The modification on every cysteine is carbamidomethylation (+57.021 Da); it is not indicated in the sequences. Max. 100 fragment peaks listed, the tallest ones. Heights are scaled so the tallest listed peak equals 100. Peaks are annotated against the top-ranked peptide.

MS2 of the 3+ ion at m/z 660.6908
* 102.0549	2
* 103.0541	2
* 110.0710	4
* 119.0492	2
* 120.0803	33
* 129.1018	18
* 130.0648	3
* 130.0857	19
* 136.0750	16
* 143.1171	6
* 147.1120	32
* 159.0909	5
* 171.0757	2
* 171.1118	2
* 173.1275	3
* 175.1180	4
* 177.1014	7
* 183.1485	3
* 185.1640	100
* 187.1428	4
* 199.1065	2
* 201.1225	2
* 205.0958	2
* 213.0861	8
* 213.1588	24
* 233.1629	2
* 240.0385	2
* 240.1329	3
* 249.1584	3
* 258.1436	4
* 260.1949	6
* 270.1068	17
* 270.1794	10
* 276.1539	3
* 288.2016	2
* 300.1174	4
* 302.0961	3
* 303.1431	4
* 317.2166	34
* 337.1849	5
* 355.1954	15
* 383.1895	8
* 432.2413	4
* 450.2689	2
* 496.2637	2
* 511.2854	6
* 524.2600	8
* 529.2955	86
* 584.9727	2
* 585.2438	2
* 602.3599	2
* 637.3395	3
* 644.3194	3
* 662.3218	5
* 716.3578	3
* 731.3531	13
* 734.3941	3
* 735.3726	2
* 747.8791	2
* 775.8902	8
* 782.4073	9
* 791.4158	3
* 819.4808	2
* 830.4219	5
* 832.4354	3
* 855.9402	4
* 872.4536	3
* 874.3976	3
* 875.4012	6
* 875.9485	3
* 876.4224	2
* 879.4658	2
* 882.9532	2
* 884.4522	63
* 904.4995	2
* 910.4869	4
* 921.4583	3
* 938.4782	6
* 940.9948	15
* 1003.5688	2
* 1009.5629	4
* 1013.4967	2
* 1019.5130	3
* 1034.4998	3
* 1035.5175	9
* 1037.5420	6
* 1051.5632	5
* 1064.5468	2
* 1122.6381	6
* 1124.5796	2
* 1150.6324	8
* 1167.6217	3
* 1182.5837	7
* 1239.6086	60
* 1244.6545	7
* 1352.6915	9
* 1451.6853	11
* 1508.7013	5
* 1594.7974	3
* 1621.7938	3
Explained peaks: 147.1120 -> y1 | 260.1949 -> y2 | 317.2166 -> y3 | 432.2413 -> y4 | 529.2955 -> y5 | 644.3194 -> y6 | 731.3531 -> y7 | 830.4219 -> y8 | 1034.4998 -> y10 | 1244.6545 -> y12 | 782.4073 -> y14²⁺ | 855.9402 -> y15²⁺ | 884.4522 -> y16²⁺ | 940.9948 -> y17²⁺ | 213.1588 -> b2 | 270.1794 -> b3 | 1003.5688 -> b9 | 1150.6324 -> b10 | 129.1018 -> y1-H2O | 130.0857 -> y1-NH3 | 511.2854 -> y5-H2O | 185.1640 -> a2 | 1122.6381 -> a10 | 143.1171 -> internal LG-CO | 171.1118 -> internal LG | 177.1014 -> internal GF-CO | 205.0958 -> internal GF | 213.0861 -> internal DP | 270.1068 -> internal PDG | 300.1174 -> internal SDP | 383.1895 -> internal PDGI | 524.2600 -> internal GFYR | 120.0803 -> immonium F | 136.0750 -> immonium Y
Matches: {"VLGFYRPLGFVSDPDGIK": "99%"}
Formula: C94H142N22O25; Monoisotopic mass: 1979.0516 Da; Precursor error: -0.5 ppm; Explained intensity: 66%; Bond coverage: 15 of 17

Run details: Sample conditions: organism: Arabidopsis thaliana; strain: Col-0; material: purified chloroplasts from rosette leaves; time: about 9 weeks after sowing; medium: potting mix, short day (10 h light); extract: PreOmics iST lysis, S-trap tryptic digest. The proteins underwent trypsin digestion. Setup: Q Exactive HF, HCD.